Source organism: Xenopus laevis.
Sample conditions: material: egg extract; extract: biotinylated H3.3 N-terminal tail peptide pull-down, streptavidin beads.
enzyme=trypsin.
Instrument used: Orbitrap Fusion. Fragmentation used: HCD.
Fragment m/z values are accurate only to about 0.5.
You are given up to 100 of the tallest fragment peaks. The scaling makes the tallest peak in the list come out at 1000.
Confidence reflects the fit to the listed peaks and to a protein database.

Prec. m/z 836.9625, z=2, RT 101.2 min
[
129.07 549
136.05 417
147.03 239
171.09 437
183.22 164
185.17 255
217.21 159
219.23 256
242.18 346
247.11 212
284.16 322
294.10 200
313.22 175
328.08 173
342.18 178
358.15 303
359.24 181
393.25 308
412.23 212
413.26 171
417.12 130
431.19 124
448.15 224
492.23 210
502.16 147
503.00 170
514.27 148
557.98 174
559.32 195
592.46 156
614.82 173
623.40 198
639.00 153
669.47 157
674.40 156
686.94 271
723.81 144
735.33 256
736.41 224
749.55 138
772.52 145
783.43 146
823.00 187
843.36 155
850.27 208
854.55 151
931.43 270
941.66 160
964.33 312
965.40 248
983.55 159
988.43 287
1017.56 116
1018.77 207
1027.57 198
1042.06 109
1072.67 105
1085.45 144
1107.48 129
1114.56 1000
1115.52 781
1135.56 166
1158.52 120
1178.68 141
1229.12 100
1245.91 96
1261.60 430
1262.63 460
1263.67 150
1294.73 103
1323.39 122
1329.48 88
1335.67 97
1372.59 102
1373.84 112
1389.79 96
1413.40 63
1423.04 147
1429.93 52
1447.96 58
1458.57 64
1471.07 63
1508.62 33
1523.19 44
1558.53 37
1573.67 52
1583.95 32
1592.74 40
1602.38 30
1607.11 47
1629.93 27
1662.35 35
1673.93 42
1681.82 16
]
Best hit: VALQFPDDLLLDSVK
Posterior probability: 0.99
Other possibilities: none
Mods: none; Theoretical neutral mass: 1671.9083 Da; Error: +1.3 ppm; Backbone bonds with an ion: 9 of 14; Order not fixed by the main ion series: D7-L9, D12-V14
Ions assigned: 1114.56 (y10) | 1115.52 (y10 M+1) | 129.07 (y1-H2O) | 171.09 (b2) | 1261.60 (y11) | 284.16 (b3) | 147.03 (y1) | 448.15 (y4) | 412.23 (b4) | 559.32 (b5) | 557.98 (y10++) | 674.40 (y6) | 431.19 (y4-NH3) | 1017.56 (y9) | 1389.79 (y12) | 1573.67 (y14) | 1508.62 (b14-H2O)